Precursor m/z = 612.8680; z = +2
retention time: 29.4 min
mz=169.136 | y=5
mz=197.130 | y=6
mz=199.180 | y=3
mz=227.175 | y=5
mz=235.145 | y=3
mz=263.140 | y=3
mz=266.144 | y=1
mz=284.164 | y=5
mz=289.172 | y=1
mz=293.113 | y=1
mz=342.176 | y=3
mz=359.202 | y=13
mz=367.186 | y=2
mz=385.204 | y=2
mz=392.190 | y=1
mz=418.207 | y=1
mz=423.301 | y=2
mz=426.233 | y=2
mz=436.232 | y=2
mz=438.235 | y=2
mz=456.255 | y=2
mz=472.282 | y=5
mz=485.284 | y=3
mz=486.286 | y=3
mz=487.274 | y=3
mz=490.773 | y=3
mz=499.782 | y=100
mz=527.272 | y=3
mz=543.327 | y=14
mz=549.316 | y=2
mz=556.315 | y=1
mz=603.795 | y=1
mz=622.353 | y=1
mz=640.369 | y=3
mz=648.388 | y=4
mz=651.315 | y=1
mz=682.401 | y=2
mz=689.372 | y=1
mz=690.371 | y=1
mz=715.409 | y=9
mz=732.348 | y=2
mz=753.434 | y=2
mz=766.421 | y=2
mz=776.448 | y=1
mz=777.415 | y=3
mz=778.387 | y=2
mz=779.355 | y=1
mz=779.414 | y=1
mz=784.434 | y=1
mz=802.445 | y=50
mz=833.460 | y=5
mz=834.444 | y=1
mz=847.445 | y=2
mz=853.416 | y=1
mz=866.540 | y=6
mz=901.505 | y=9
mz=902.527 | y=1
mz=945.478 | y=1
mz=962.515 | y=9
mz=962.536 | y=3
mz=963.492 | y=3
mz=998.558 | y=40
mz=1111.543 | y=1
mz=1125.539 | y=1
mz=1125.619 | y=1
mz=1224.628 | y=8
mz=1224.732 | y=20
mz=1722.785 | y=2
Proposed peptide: LLPVSTAAIPSR
Match probability: 99%
Molecular formula: C55H97N15O16
Monoisotopic mass: 1223.7238 Da
Precursor mass error: -1.9 ppm
Bonds covered: 8 of 11
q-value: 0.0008
Protein's organism: Trypanosoma brucei
Measured neutral mass: 1223.721 Da
Interpreted peaks:
PV-CO internal: 169.136
PV internal: 197.130
a2: 199.180
b2: 227.175
PVS-H2O internal: 266.144
PVS internal: 284.164
y3-NH3: 342.176
y3: 359.202
PVST internal: 385.204
b4: 423.301
y4: 472.282
y10-H2O^2: 490.773
y10^2: 499.782
PVSTAA internal: 527.272
y5: 543.327
y11^2: 556.315
b7: 682.401
y7: 715.409
b8: 753.434
y8-H2O: 784.434
y8: 802.445
b9: 866.540
y9: 901.505
y10: 998.558
precursor: 1224.732
Probable second peptide in the scan: VYEGQVLFNR (2+, m/z 612.82): b2 263.140, y3 436.232, y4 549.316, y5 648.388, y6 776.448, y7 833.460

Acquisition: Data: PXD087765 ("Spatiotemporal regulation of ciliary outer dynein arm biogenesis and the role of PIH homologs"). Species: Trypanosoma brucei. The sample: genotype: PIH1D1 RNAi knockdown. Proteolysis: trypsin. The instrument in this experiment was TripleTOF 5600.